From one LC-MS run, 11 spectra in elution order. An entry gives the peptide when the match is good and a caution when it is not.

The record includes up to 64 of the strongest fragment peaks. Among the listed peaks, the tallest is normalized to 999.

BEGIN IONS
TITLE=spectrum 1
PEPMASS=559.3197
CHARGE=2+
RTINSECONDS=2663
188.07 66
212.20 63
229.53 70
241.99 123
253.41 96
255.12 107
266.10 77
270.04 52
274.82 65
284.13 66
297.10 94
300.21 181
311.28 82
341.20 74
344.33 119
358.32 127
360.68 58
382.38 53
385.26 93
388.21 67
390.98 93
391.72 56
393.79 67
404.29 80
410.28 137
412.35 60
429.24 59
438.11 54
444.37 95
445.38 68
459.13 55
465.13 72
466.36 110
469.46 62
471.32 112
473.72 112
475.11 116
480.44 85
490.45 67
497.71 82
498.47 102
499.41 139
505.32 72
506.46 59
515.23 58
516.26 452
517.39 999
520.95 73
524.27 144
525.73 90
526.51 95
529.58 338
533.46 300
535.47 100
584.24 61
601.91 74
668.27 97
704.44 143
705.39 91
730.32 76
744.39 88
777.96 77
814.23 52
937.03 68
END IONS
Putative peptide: not identified
Observed mass: 1116.625 Da

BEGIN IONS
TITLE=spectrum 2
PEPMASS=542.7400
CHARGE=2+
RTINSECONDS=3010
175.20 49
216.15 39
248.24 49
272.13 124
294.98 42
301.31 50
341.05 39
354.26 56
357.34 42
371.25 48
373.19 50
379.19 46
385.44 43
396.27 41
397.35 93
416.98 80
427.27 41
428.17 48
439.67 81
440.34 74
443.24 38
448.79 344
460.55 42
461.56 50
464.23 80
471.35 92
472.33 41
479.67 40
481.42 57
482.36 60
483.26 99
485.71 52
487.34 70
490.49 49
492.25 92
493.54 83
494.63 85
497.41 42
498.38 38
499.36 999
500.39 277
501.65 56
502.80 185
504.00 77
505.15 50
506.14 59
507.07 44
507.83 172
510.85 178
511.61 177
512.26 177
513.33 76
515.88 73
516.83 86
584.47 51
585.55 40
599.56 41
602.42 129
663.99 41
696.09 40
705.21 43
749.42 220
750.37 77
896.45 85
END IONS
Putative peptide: TSM(ox)FDNTPR
Chance of being right: 0.99
PTMs: oxidation on M3
Calculated monoisotopic mass: 1083.4655 Da
Backbone bonds with an ion: 8 of 8
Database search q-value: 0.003
Observed mass: 1083.465 Da
Identified fragments: 175.20 [y1], 272.13 [y2], 373.19 [y3], 448.79 [y7(2+)], 483.26 [b4], 487.34 [y4], 492.25 [y8(2+)], 602.42 [y5], 749.42 [y6], 750.37 [y6 isotope], 896.45 [y7]

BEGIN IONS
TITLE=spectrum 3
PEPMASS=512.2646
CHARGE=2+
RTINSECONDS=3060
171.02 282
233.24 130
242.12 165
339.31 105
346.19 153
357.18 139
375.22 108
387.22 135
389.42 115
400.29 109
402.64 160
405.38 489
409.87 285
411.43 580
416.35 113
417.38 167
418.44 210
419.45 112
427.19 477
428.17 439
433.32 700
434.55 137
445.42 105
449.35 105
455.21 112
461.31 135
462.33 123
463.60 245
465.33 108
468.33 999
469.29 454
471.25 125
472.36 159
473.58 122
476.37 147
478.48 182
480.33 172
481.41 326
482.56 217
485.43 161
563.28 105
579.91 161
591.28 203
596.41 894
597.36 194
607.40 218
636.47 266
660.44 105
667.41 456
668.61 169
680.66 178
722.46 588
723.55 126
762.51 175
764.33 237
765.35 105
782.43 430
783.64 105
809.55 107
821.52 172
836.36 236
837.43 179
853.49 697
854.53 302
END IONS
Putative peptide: unknown
Observed mass: 1022.515 Da

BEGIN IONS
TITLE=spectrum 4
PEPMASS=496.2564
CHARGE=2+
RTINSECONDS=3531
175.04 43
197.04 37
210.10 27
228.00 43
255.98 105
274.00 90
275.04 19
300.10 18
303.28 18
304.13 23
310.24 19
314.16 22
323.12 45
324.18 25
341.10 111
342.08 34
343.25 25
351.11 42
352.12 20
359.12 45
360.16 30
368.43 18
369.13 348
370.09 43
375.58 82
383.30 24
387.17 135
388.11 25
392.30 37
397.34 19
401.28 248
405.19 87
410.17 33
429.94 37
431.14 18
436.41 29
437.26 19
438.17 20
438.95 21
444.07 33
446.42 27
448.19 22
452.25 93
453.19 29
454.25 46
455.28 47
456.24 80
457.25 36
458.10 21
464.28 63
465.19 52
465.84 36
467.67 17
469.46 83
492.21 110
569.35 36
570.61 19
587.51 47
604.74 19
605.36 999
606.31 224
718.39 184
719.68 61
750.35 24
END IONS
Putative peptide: DGTIISTER
Chance of being right: 0.99
PTMs: none
Calculated monoisotopic mass: 990.4982 Da
Backbone bonds with an ion: 6 of 8
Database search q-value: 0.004
Observed mass: 990.498 Da
Identified fragments: 175.04 [y1], 255.98 [b3-H2O], 274.00 [b3], 304.13 [y2], 369.13 [b4-H2O], 370.09 [b4-H2O isotope], 387.17 [b4], 401.28 [y7-H2O(2+)], 405.19 [y3], 492.21 [y4], 569.35 [b6-H2O], 605.36 [y5], 606.31 [y5 isotope], 718.39 [y6]

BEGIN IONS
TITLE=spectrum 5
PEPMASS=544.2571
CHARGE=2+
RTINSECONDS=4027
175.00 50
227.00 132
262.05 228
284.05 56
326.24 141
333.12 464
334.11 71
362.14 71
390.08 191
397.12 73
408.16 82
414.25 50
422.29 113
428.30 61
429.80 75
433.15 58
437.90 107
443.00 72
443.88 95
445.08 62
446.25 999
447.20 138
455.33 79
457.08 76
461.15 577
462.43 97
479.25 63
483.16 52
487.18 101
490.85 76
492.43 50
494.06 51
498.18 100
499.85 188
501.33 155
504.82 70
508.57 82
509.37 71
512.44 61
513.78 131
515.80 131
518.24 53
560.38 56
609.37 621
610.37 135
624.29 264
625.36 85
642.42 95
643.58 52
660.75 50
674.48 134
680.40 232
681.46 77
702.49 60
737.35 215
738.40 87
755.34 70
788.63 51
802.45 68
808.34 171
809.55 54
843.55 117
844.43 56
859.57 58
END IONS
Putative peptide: EDYAYLASR
Chance of being right: 0.99
PTMs: none
Calculated monoisotopic mass: 1086.4982 Da
Backbone bonds with an ion: 7 of 8
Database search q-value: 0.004
Observed mass: 1086.500 Da
Identified fragments: 175.00 [y1], 227.00 [b2-H2O], 262.05 [y2], 333.12 [y3], 390.08 [b3-H2O], 408.16 [b3], 422.29 [y7(2+)], 428.30 [y4-H2O], 446.25 [y4], 447.20 [y4 isotope], 461.15 [b4-H2O], 479.25 [b4], 609.37 [y5], 610.37 [y5 isotope], 624.29 [b5-H2O], 625.36 [b5-H2O isotope], 680.40 [y6], 681.46 [y6 isotope], 737.35 [b6-H2O], 738.40 [b6-H2O isotope], 755.34 [b6], 808.34 [b7-H2O], 843.55 [y7], 844.43 [y7 isotope]

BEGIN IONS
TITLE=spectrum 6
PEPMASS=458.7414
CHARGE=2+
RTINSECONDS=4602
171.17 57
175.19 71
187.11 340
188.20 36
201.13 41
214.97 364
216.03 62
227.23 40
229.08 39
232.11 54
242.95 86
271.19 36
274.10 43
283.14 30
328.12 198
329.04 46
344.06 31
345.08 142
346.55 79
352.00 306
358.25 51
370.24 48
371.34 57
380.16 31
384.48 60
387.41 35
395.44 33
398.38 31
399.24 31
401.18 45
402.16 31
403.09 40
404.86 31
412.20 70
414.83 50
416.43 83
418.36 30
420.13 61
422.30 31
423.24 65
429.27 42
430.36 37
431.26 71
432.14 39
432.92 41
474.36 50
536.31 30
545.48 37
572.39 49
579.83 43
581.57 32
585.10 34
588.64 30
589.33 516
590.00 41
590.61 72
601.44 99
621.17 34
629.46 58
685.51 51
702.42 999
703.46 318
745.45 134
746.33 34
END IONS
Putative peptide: DVLEDIGR
Chance of being right: 0.80
Observed mass: 915.468 Da
Identified fragments: 175.19 [y1], 187.11 [a2], 214.97 [b2], 232.11 [y2], 328.12 [b3], 345.08 [y3], 352.00 [y6(2+)], 589.33 [y5], 702.42 [y6], 703.46 [y6 isotope]

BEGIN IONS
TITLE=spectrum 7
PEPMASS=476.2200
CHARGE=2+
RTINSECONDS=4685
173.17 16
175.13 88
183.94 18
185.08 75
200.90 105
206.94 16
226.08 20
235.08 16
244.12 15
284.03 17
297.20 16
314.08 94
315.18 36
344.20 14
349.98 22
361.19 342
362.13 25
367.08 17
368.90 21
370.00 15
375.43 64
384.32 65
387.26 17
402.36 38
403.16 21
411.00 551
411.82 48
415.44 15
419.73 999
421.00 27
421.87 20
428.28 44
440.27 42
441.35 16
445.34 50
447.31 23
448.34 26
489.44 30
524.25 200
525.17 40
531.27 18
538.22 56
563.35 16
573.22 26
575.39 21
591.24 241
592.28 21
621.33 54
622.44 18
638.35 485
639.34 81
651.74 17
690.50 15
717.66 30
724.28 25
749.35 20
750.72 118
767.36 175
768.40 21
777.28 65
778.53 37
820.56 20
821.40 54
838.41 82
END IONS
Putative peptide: (ac)-AAENYWR
Chance of being right: 0.98
PTMs: acetylation on the N-terminus
Calculated monoisotopic mass: 950.4246 Da
Backbone bonds with an ion: 6 of 6
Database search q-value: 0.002
Observed mass: 950.425 Da
Identified fragments: 175.13 [y1], 185.08 [b2], 314.08 [b3], 361.19 [y2], 362.13 [y2 isotope], 384.32 [y5(2+)], 419.73 [y6(2+)], 428.28 [b4], 524.25 [y3], 525.17 [y3 isotope], 573.22 [b5-H2O], 591.24 [b5], 592.28 [b5 isotope], 621.33 [y4-NH3], 622.44 [y4-NH3 isotope], 638.35 [y4], 639.34 [y4 isotope], 767.36 [y5], 768.40 [y5 isotope], 777.28 [b6], 821.40 [y6-NH3], 838.41 [y6]

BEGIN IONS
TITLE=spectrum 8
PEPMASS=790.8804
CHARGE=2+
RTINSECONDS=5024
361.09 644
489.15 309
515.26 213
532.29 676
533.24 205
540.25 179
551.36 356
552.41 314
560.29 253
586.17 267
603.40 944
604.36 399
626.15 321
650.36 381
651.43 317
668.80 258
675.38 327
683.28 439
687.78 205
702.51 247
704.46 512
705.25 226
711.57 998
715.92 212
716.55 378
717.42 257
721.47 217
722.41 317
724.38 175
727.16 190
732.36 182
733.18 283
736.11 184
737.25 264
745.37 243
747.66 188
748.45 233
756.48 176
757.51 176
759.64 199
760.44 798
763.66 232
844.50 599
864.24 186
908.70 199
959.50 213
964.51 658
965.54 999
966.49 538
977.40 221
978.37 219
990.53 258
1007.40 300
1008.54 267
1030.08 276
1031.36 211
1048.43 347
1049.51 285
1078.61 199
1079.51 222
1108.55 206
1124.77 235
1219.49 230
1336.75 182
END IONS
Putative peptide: unidentified
Observed mass: 1579.746 Da

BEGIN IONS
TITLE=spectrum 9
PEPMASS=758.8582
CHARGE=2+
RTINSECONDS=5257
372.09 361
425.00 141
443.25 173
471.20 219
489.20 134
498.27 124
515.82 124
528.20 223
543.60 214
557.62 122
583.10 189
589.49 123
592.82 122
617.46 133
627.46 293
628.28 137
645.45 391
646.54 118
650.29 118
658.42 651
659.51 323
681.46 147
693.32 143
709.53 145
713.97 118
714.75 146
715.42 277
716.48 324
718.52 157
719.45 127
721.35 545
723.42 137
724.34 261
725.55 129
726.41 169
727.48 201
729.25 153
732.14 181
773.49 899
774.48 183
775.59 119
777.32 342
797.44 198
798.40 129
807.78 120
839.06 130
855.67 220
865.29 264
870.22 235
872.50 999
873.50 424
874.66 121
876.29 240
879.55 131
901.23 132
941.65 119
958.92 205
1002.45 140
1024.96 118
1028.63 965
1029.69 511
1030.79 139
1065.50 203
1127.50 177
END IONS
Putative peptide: EEMVGVVDPWEAR
Chance of being right: 0.90
PTMs: none
Calculated monoisotopic mass: 1515.7028 Da
Backbone bonds with an ion: 4 of 12
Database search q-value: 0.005
Observed mass: 1515.702 Da
Identified fragments: 471.20 [b4-H2O], 489.20 [b4], 627.46 [b6-H2O], 628.28 [b6-H2O isotope], 645.45 [b6], 646.54 [b6 isotope], 658.42 [y5], 659.51 [y5 isotope], 726.41 [b7-H2O], 773.49 [y6], 774.48 [y6 isotope], 872.50 [y7], 873.50 [y7 isotope], 1028.63 [y9], 1029.69 [y9 isotope]

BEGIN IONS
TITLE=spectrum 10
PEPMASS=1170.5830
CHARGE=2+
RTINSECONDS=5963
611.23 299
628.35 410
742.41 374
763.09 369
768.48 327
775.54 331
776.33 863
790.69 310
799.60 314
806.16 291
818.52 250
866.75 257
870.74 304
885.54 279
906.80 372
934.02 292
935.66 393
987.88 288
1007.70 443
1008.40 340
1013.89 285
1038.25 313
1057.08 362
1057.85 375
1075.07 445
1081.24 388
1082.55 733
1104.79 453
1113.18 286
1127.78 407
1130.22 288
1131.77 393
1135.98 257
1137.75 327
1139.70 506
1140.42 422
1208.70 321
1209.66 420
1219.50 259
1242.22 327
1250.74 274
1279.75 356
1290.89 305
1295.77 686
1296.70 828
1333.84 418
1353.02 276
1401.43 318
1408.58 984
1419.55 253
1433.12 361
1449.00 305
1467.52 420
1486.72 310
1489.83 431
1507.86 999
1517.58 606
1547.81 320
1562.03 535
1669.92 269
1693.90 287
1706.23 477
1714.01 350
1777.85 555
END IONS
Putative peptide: not identified
Observed mass: 2339.151 Da

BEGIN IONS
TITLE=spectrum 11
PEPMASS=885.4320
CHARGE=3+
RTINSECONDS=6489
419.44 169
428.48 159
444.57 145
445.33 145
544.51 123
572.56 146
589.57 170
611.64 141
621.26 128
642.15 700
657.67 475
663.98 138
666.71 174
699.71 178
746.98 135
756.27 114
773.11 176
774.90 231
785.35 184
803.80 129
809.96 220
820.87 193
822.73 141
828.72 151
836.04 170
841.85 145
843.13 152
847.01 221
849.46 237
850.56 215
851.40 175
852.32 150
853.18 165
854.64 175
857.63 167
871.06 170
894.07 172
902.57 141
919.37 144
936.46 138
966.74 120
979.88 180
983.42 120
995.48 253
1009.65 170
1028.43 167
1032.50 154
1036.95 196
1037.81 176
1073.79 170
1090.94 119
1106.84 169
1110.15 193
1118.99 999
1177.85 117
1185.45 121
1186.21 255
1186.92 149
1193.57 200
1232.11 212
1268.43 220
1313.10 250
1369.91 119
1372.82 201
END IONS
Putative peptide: GILPEGVEGYELDPDGGFQVYFPR
Chance of being right: 0.70
Observed mass: 2653.274 Da
Identified fragments: 419.44 [y3], 642.15 [y11(2+)], 699.71 [y12(2+)], 756.27 [y13(2+)], 1036.95 [b20(2+)], 1118.99 [b21(2+)], 1185.45 [y10], 1186.21 [y21(2+)], 1372.82 [b13]

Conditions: Organisms in this study: Triticum aestivum and [Pennisetum] glaucum subsp. monodii. Comparative physiological and proteomic study of drought stress responses in drought-tolerant and susceptible genotypes of pearl millet (843-22B, ICTP8203) and wheat (White Fife, TRI 5630). Roots, leaves and seeds were collected from well-watered control and drought-stressed plants with four biological replicates per condition to define stay-green and senescence proteome signatures. For digestion, trypsin was used. These are CID spectra acquired on LTQ Orbitrap Elite. The fragment scans are low resolution (about ±0.5 m/z).